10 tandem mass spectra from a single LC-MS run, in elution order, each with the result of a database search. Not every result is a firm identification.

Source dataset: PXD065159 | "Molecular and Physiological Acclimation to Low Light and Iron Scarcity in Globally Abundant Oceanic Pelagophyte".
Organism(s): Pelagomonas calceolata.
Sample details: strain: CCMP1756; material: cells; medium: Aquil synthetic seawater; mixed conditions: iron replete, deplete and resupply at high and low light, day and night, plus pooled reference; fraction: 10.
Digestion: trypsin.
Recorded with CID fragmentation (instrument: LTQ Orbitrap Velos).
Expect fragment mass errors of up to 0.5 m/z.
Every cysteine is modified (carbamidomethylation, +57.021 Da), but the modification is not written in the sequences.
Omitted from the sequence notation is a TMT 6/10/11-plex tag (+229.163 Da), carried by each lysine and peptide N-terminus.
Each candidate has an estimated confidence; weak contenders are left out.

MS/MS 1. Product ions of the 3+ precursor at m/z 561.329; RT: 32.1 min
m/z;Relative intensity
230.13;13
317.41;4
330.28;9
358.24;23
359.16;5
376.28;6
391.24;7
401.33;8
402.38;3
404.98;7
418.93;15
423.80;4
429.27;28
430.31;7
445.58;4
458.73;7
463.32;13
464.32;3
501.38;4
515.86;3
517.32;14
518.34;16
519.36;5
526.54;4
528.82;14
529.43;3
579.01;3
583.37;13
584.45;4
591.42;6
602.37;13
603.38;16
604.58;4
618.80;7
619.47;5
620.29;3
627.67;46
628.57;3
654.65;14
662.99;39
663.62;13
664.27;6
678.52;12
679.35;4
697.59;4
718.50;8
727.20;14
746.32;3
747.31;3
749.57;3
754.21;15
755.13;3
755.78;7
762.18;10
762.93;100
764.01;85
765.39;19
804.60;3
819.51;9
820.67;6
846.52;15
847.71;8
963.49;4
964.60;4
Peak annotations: 376.28 y1+ +K, 463.32 y2+ +S, 591.42 y3+ +Q, 678.52 y4+ +S, 749.57 y5+ +A, 846.52 y6+ +P, 423.80 y6++, 579.01 y9++ +GPR, 627.67 y10++ +P, 662.99 y11++ +A, 358.24 b1+ +Q, 429.27 b2+ +A, 583.37 b4+ +PG, 819.51 b6-NH3+, 330.28 a1+, 401.33 a2+, 418.93 b6++ or y10+++, 359.16 b1+ iso1, 430.31 b2+ iso1, 464.32 y2+ iso1, 584.45 b4+ iso1, 679.35 y4+ iso1, 820.67 b6-NH3+ iso1, 847.71 y6+ iso1
Assignment: QAPGPRPASQSK
Assignment confidence: 0.99
Modifications: only the fixed ones | Elemental formula: C67[13C]8H126N20[15N]2O21 | Cleavages seen: 10 of 11 | Residues whose order the peaks leave open: P5-R6

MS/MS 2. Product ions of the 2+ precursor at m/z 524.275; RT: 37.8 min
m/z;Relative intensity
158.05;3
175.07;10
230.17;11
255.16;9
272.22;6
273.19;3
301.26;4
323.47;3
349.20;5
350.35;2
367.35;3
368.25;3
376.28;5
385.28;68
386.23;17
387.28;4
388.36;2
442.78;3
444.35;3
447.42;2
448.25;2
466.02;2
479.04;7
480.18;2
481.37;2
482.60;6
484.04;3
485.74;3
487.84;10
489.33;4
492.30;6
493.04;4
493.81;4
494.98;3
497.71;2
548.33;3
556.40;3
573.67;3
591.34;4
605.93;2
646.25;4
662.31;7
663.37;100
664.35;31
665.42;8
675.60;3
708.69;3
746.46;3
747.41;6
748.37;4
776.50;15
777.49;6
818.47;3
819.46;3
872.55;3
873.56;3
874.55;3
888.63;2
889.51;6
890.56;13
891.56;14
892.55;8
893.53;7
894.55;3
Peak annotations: 175.07 y1+ +R, 272.22 y2+ +P, 385.28 y3+ +L, 747.41 y6+ +SCD, 301.26 b1+ +A, 548.33 b3+ +SC, 663.37 b4+ +D, 776.50 b5+ +L, 873.56 b6+ +P, 255.16 y2-NH3+, 386.23 y3+ iso1, 664.35 b4+ iso1, 748.37 y6+ iso1, 777.49 b5+ iso1
Assignment: ASCDLPR
Assignment confidence: 0.90
Modifications: only the fixed ones | Elemental formula: C40[13C]4H75N12[15N]O14S | Cleavages seen: 5 of 6 | Protein: Uncharacterized protein (PCAL00307_LOCUS11918, A0A7S3ZWX2) | Residues whose order the peaks leave open: S2-C3

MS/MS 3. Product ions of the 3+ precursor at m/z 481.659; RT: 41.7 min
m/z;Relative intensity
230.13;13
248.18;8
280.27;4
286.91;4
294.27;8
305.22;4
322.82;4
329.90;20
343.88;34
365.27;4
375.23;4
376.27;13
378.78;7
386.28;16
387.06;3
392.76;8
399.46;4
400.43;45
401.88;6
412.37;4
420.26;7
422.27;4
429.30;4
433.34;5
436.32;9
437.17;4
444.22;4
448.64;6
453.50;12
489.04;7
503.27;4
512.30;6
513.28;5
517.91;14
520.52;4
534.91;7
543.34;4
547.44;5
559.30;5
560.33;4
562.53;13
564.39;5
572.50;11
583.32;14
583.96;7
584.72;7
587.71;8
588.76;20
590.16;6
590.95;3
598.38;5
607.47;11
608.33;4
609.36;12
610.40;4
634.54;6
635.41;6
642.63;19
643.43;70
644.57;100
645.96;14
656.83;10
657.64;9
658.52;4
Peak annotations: 376.27 y1+ +K, 433.34 y2+ +G, 547.44 y3+ +N, 644.57 y4+ +P, 587.71 b1+ +K, 294.27 b1++, 343.88 b2++ +V, 400.43 b3++ +L
Assignment: KVLPNGK
Assignment confidence: 0.75
Lower-ranked matches: anything else (prob. 0.25)

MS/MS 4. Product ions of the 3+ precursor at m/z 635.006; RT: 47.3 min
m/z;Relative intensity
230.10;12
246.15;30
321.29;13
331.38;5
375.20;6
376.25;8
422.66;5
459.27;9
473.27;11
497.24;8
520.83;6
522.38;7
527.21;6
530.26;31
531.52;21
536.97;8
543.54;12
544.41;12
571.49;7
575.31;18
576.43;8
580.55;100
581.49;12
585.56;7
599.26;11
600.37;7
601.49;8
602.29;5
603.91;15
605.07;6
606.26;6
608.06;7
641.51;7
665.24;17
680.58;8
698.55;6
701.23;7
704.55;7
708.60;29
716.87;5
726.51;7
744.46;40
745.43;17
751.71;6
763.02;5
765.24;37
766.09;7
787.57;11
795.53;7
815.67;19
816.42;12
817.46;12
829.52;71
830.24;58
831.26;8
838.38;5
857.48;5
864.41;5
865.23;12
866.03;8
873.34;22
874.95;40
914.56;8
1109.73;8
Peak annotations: 246.15 y2+ +AR, 375.20 y3+ +E, 575.31 y5+ +AE, 817.46 y7+ +LE, 536.97 y9++ +VR, 580.55 y10++ +S, 331.38 b1+ +T, 473.27 b3+ +AA, 530.26 b4+ +G, 744.46 b6+ +VD, 665.24 b11++, 765.24 b13++ +AE, 829.52 b14++ +E, 865.23 b15++ +A, 726.51 b6-H2O+, 576.43 y5+ iso1, 745.43 b6+ iso1
Assignment: TAAGVDSVRLEAEEAR
Assignment confidence: 0.99
Modifications: only the fixed ones | Elemental formula: C76[13C]4H136N23[15N]O29 | Cleavages seen: 10 of 15 | Residues whose order the peaks leave open: V5-D6, V8-R9, L10-E11, A12-E13

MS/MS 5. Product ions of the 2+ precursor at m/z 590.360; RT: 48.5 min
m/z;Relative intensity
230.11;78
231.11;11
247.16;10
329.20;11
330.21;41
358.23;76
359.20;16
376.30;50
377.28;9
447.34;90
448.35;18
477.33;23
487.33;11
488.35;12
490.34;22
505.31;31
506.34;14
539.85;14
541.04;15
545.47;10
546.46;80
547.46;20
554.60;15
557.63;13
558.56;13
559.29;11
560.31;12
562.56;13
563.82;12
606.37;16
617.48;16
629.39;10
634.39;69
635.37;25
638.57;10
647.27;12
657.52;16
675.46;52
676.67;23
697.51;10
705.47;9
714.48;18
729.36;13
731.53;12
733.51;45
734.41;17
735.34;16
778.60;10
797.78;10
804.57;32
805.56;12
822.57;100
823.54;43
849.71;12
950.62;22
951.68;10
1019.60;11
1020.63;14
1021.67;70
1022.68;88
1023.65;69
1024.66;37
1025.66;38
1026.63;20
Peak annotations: 376.30 y1+ +K, 447.34 y2+ +A, 560.31 y3+ +L, 675.46 y4+ +D, 822.57 y5+ +F, 358.23 b2+ +AG, 505.31 b3+ +F, 733.51 b5+ +DL, 804.57 b6+ +A, 487.33 b3-H2O+, 330.21 a2+, 477.33 a3+, 705.47 a5+, 359.20 b2+ iso1, 377.28 y1+ iso1, 448.35 y2+ iso1, 734.41 b5+ iso1, 805.56 b6+ iso1, 823.54 y5+ iso1
Assignment: AGFDLAK
Assignment confidence: 0.55
Lower-ranked matches: anything else (prob. 0.45)

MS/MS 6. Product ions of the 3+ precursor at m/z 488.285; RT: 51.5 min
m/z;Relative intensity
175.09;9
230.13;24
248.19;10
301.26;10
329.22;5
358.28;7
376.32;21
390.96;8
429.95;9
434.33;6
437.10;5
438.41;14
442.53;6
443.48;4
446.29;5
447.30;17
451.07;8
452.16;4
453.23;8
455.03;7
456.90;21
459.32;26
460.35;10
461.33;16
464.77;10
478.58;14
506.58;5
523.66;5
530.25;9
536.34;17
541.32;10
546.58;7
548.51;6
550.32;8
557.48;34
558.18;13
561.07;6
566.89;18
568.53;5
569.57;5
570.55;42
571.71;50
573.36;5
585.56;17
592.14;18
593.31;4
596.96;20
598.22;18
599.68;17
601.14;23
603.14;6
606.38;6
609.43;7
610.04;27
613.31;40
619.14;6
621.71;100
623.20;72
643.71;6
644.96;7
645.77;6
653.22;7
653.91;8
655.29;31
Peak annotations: no ion series assigned
Assignment: unknown

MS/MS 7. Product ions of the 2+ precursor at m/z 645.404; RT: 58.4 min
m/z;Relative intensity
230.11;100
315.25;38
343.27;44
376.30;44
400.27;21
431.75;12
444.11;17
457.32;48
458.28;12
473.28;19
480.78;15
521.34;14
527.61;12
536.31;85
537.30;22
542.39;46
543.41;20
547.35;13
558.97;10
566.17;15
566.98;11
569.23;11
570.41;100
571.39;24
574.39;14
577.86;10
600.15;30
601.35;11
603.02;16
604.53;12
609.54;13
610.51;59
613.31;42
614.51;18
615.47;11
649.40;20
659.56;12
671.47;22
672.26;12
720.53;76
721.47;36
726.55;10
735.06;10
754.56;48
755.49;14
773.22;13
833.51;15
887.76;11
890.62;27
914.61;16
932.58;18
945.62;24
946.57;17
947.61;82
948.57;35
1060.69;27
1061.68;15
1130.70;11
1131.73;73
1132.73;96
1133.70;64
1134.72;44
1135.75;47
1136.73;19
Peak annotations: 376.30 y1+ +K, 536.31 y2+ +C, 649.40 y3+ +I, 720.53 y4+ +A, 833.51 y5+ +L, 890.62 y6+ +G, 947.61 y7+ +G, 343.27 b1+ +L, 400.27 b2+ +G, 457.32 b3+ +G, 570.41 b4+ +L, 754.56 b6+ +AI, 914.61 b7+ +C, 315.25 a1+, 726.55 a6+, 458.28 b3+ iso1, 537.30 y2+ iso1, 571.39 b4+ iso1, 721.47 y4+ iso1, 755.49 b6+ iso1, 948.57 y7+ iso1
Assignment: LGGLAICK
Assignment confidence: 0.98
Modifications: only the fixed ones | Elemental formula: C52[13C]8H106N12[15N]2O14S | Cleavages seen: 7 of 7 | Protein: Pyruvate kinase (PCAL00307_LOCUS4936, A0A7S3ZP39) | Residues whose order the peaks leave open: none

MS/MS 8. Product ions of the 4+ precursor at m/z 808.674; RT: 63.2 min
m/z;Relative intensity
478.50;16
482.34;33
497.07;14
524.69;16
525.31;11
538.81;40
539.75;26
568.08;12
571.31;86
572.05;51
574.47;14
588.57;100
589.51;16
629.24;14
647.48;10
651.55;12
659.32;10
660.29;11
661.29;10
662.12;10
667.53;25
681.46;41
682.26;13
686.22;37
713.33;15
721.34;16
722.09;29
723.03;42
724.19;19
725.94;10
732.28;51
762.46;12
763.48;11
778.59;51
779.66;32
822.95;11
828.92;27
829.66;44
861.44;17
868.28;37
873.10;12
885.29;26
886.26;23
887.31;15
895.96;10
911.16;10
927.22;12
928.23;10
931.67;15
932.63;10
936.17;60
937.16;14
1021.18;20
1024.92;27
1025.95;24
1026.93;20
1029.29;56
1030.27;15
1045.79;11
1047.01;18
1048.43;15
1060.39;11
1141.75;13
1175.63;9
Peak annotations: no ion series assigned
Assignment: not identified

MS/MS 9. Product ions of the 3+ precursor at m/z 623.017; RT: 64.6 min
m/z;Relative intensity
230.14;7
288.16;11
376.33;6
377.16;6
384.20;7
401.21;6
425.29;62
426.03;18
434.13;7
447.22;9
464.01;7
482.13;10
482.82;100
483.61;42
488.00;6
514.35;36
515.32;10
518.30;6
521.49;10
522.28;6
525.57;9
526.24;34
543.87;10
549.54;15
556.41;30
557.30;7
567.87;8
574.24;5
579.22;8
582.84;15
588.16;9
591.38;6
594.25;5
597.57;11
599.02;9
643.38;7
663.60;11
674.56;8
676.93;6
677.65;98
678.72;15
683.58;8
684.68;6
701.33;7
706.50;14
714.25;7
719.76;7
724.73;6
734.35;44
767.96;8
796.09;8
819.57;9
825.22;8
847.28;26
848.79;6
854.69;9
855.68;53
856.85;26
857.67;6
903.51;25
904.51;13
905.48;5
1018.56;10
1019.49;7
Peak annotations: 401.21 y3+ +PER, 514.35 y4+ +L, 643.38 y5+ +E, 903.51 y7+ +FL, 1018.56 y8+ +D, 425.29 b3++ +KFD, 482.82 b4++ +D, 556.41 b5++ +F, 677.65 b7++ +LE, 847.28 b10++ +LPE, 384.20 y3-NH3+, 706.50 a2+, 734.35 b8++ or b2+, 515.32 y4+ iso1, 904.51 y7+ iso1, 1019.49 y8+ iso1
Assignment: KFDDFLELPER
Assignment confidence: 0.95
Modifications: only the fixed ones | Elemental formula: C81[13C]8H137N17[15N]2O24 | Cleavages seen: 7 of 10 | Protein: Bile salt export pump (PECAL_4P26400, A0A8J2X539) | Residues whose order the peaks leave open: K1-D3, P9-E10

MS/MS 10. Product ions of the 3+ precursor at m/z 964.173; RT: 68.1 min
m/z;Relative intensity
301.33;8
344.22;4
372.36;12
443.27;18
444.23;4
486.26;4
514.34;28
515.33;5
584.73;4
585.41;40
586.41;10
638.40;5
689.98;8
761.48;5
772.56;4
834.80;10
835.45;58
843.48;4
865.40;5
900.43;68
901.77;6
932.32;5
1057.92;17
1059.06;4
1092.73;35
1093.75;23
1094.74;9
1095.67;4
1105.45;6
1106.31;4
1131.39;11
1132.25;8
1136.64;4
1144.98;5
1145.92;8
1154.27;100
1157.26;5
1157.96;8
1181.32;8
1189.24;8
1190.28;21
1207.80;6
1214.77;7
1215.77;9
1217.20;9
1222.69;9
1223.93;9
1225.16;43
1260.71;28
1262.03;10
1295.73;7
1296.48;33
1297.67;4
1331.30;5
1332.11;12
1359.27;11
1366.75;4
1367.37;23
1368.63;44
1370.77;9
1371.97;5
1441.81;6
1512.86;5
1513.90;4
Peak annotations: 1092.73 y9+, 1370.77 y11+ +YD, 1441.81 y12+ +A, 1512.86 y13+ +A, 1189.24 y22++, 1295.73 y25++ +AAA, 301.33 b1+ +A, 372.36 b2+ +A, 443.27 b3+ +A, 514.34 b4+ +A, 585.41 b5+ +A, 1222.69 b12+, 689.98 b13++ +R, 900.43 b17++, 1057.92 b19++ +EW, 1131.39 b20++ +F, 1215.77 y23-H2O++, 344.22 a2+, 444.23 b3+ iso1, 515.33 b4+ iso1, 586.41 b5+ iso1, 1093.75 y9+ iso1, 1371.97 y11+ iso1, 1513.90 y13+ iso1
Assignment: AAAAAPPVSAADRAAYDEWFVATLAR
Assignment confidence: 0.99
Modifications: only the fixed ones | Elemental formula: C128[13C]4H201N34[15N]O38 | Cleavages seen: 12 of 25 | Residues whose order the peaks leave open: P6-D12, Y16-D17, E18-W19, V21-R26